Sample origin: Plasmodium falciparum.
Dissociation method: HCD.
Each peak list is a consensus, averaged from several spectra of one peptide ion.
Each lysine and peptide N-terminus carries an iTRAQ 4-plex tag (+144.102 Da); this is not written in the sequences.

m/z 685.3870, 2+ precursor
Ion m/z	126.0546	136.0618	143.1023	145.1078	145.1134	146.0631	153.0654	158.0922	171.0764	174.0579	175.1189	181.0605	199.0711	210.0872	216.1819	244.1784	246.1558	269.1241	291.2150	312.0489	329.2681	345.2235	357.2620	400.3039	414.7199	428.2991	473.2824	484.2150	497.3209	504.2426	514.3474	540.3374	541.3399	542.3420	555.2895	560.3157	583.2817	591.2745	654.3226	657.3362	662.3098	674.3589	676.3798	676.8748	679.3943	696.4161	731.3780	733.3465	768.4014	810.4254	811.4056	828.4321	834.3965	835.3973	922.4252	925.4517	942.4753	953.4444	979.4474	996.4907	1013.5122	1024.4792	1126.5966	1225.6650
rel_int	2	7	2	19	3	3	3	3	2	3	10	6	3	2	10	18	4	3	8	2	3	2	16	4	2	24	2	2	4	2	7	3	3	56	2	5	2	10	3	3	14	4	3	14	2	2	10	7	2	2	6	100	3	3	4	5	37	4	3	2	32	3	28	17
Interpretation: VLANPGNSQVAR
Reliability: very high
PTMs: only the fixed ones
Theoretical neutral mass: 1368.7595 Da
Identified fragments: whole tag (145.1078); y1-NH3 (158.0922); y1 (175.1189); a1 (216.1819); b1 (244.1784); y2 (246.1558); int NPG (269.1241); a2 (329.2681); y3 (345.2235); b2 (357.2620); a3 (400.3039); y8^2 (414.7199); b3 (428.2991); y4 (473.2824); int PGNSQ (484.2150); a4 (514.3474); b4 (542.3420); y11-NH3^2 (555.2895); y5 (560.3157); int PGNSQV (583.2817); y6-NH3 (657.3362); y6 (674.3589); precursor-H2O^2 (676.3798); precursor-NH3^2 (676.8748); b6-NH3 (679.3943); b6 (696.4161); y7 (731.3780); y8-H2O (810.4254); y8-NH3 (811.4056); y8 (828.4321); y9-NH3 (925.4517); y9 (942.4753); y10-NH3 (996.4907); y10 (1013.5122); y11 (1126.5966)